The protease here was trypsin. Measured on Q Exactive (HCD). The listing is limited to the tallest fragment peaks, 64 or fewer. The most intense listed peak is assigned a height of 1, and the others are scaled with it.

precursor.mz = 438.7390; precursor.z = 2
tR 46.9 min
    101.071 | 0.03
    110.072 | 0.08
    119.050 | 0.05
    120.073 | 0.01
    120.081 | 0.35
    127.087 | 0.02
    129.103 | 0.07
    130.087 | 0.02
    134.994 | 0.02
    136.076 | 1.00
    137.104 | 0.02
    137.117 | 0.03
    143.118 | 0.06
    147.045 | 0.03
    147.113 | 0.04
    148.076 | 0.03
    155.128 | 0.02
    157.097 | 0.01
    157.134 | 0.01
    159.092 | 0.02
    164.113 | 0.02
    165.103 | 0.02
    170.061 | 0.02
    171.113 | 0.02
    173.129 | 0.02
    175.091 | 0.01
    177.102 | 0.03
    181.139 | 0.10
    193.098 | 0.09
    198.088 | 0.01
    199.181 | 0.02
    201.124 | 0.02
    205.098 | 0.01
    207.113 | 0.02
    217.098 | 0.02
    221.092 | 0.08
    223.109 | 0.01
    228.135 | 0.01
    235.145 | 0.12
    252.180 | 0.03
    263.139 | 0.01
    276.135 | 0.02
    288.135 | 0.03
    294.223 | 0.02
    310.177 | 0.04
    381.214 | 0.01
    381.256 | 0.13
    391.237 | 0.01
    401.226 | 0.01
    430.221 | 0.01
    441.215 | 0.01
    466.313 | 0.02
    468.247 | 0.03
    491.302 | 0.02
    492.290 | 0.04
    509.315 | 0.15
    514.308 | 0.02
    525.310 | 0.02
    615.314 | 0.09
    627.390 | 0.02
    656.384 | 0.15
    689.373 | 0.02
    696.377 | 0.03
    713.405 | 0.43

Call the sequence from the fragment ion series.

Precursor (2+) at m/z 438.7390: neutral mass 875.463 Da.

Series: y; read from: C-terminus; start: water plus a proton (19.018):
y1 181.139: +162.121 = R(+6.02)
y2 294.223: +113.084 = L/I
y3 381.256: +87.033 = S
y4 509.315: +128.059 = Q
y5 656.384: +147.069 = F
y6 713.405: +57.021 = G
Intact peptide (MH+) less the final y ion: 163.07 = Y

Calculated mass 875.460 Da; matched peptide YGFQSLR(+6). The steps do not tell L from I, so the letters chosen there are not shown by the ladders.

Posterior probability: 0.99
Assigned peaks: 101.071 [imm Q] | 120.081 [imm F] | 136.076 [imm Y] | 164.113 [y1-NH3+] | 173.129 [internal SL-CO] | 177.102 [internal GF-CO] | 181.139 [y1+] | 193.098 [a2+] | 201.124 [internal SL] | 205.098 [internal GF] | 221.092 [b2+] | 276.135 [internal FQ] | 294.223 [y2+] | 381.256 [y3+] | 430.221 [precursor-NH3++] | 491.302 [y4-H2O+] | 492.290 [y4-NH3+] | 509.315 [y4+] | 656.384 [y5+] | 696.377 [y6-NH3+] | 713.405 [y6+]